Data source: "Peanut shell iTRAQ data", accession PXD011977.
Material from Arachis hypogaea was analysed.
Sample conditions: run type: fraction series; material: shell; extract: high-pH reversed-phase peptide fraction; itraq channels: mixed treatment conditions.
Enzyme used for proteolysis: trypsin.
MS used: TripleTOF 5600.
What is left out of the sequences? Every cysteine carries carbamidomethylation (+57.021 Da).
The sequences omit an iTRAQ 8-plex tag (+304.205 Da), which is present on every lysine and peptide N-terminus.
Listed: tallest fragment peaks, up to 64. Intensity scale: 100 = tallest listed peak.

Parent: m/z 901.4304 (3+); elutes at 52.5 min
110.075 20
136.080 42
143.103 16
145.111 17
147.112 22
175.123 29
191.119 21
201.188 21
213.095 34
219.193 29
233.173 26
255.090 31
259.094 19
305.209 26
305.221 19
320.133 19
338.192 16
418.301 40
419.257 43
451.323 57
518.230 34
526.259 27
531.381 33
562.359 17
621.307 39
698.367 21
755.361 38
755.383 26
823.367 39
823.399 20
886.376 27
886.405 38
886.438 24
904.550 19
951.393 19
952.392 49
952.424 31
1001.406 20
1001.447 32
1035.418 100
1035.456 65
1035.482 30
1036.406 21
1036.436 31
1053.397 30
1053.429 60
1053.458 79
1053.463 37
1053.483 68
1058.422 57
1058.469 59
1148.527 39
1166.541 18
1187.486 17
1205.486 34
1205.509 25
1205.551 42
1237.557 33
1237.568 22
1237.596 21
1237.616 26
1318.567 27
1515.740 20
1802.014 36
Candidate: NSDSDETIAFLFGDMGTATSYR, probability 99%
Mods: only the fixed ones
Molecular formula: C109[13C]7H176N29[15N]O42S
Calculated monoisotopic mass: 2701.2484 Da
Precursor mass error: +7.7 ppm
Intensity explained: 29%
Backbone bonds with an ion: 13 of 21
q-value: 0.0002
Stretches of unproven order: S2-D3, S4-D5, F10-L11, G16-A18, T19-R22
Assignments:
intact tag	305.21
b1	419.26
y4	526.26
b3	621.31
y7	755.36
b5	823.37
y8	886.41
b6	952.42
y9	1001.45
b7-H2O	1035.46
b7-NH3	1036.44
b7	1053.46
y10	1058.47
b8-H2O	1148.53
b8	1166.54
y11	1205.51
b9	1237.60